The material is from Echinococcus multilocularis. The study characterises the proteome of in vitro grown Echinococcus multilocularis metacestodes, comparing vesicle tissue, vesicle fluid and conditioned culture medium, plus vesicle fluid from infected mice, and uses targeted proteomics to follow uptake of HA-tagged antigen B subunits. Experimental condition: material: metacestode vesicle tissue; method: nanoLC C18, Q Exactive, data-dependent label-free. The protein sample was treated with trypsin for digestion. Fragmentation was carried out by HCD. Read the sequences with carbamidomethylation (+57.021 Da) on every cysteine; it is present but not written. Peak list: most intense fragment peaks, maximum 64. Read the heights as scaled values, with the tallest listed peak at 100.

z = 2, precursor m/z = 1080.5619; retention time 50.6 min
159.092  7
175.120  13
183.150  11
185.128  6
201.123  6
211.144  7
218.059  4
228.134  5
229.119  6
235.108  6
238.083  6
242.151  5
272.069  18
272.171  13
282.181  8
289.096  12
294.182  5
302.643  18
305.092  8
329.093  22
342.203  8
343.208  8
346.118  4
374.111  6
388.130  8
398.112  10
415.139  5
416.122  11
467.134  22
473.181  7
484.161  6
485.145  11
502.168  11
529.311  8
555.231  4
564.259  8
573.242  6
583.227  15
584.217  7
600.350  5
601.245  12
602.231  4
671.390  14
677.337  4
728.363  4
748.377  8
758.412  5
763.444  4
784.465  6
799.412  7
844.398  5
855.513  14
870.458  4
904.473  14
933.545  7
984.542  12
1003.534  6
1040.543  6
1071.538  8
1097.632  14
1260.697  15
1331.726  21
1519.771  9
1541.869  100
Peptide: QCGSSVPIAYLEAIAASVAPR
Confidence: 99%
Chemical formula: C94H154N26O30S
Error: +2.2 ppm
Bonds covered: 15 of 20
Fragment matches: 175.120 = y1 | 272.171 = y2 | 343.208 = y3 | 529.311 = y5 | 600.350 = y6 | 671.390 = y7 | 784.465 = y8 | 855.513 = y9 | 984.542 = y10 | 1097.632 = y11 | 1260.697 = y12 | 1331.726 = y13 | 1541.869 = y15 | 289.096 = b2 | 346.118 = b3 | 272.069 = b2-NH3 | 329.093 = b3-NH3 | 415.139 = b4-H2O | 416.122 = b4-NH3 | 502.168 = b5-H2O | 601.245 = b6-H2O | 602.231 = b6-NH3 | 1071.538 = prec-H2O++ | 183.150 = int PI-CO | 185.128 = int IA | 211.144 = int PI | 218.059 = int CG | 235.108 = int AY | 282.181 = int PIA | 305.092 = int CGS